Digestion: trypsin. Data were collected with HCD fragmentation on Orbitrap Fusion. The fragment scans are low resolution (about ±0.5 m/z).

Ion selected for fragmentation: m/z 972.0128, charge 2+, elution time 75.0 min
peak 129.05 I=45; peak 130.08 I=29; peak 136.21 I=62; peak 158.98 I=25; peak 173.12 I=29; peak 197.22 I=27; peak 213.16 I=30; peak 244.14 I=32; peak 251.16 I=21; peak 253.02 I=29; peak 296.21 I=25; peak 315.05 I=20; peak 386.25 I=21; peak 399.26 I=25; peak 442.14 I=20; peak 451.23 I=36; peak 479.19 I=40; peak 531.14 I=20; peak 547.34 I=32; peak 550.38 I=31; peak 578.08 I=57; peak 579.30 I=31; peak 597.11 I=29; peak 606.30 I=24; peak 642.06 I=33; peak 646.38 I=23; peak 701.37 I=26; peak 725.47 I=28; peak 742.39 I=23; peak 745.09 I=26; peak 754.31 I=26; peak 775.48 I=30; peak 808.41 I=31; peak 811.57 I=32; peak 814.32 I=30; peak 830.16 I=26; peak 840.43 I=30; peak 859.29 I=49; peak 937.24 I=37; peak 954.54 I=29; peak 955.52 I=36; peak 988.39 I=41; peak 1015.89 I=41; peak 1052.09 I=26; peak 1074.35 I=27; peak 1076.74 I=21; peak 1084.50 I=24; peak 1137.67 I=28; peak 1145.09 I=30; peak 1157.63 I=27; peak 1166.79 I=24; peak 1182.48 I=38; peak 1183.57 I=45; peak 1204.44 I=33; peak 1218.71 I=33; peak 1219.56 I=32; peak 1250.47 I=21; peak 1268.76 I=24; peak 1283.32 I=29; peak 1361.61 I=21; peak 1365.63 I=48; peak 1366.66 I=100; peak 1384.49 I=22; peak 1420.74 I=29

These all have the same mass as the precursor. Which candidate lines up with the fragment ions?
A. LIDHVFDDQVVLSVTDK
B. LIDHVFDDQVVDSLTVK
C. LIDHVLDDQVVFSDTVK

B
Matched b and y ions: 10 for A, 12 for B and 5 for C.

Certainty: very strong
Marked peaks: y_1-H2O = 129.05, a_4 = 451.23, b_4 = 479.19, y_5 = 547.34, b_5 = 578.08, b_6 = 725.47, b_13++ = 742.39, b_7 = 840.43, y_15++ = 859.29, b_8 = 955.52, y_9 = 988.39, b_10 = 1182.48, y_11 = 1218.71, y_11 13C = 1219.56, y_12 = 1365.63